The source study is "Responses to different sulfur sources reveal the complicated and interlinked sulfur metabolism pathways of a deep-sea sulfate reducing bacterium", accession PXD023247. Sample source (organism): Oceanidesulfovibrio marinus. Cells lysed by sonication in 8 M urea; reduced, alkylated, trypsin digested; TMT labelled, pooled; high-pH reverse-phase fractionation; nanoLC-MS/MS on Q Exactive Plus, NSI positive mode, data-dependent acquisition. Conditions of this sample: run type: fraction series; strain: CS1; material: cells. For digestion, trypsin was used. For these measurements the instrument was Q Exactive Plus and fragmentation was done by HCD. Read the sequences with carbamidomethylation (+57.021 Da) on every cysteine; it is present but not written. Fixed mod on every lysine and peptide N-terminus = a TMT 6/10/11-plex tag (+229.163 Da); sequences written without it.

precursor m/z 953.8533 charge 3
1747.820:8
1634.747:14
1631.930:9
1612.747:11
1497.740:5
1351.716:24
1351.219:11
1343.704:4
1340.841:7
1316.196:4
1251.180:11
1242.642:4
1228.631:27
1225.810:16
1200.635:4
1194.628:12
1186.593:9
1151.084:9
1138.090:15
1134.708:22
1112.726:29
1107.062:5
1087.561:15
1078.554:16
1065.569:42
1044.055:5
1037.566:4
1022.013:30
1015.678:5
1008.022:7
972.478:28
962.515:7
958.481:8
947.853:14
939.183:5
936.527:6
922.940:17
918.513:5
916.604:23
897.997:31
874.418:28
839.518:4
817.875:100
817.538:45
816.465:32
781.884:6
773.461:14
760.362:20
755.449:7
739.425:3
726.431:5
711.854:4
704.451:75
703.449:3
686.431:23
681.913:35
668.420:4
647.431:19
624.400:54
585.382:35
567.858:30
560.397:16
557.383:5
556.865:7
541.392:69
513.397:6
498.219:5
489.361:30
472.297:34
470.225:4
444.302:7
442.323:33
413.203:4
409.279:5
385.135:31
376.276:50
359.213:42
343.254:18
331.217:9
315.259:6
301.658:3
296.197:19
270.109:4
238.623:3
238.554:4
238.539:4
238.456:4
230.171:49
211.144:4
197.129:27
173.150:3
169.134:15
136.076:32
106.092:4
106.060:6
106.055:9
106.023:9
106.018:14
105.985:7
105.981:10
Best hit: ELLTSYEYPGDDIPVVLGSALK, carrying a sodium ion in place of a proton (+21.982 Da) at an undetermined site
Reliability: very likely
Protein match: Elongation factor Tu (tuf, A0ABX6NCX7); Protein positions: 156-177; Organism: Oceanidesulfovibrio marinus; Observed mass: 2858.538 Da
Fragment assignments:
y5	704.451
y1	376.276
cleaved tag	230.171
y6	817.538
b7	1065.569
b1	359.213
b3	585.382
y11^2	681.913
b2	472.297
y14^2	816.465
imm(Y)	136.076
y15^2	897.997
y2	489.361
y9	1112.726
b8	1228.631
int(PV)	197.129
b4	686.431
y7	916.604
y4	647.431
int(PVV)	296.197
y3	560.397
y10	1225.810
y18-H2O^2	1078.554
y19^2	1138.090
y18^2	1087.561
int(PV-CO)	169.134
b12	1634.747
precursor-H2O^3	947.853
b5	773.461
y20^2	1194.628
y21^2	1251.180
y14	1631.930
a1	331.217
b13	1747.820
y16^2	962.515
b5-H2O	755.449
y9^2	556.865
a2	444.302
b6	936.527
y8	1015.678
b11	1497.740
a3	557.383
int(IPVV)	409.279
y17^2	1044.055
b6-H2O	918.513
a8	1200.635
b4-H2O	668.420
int(PGD)	270.109
int(IP)	211.144
y12^2	739.425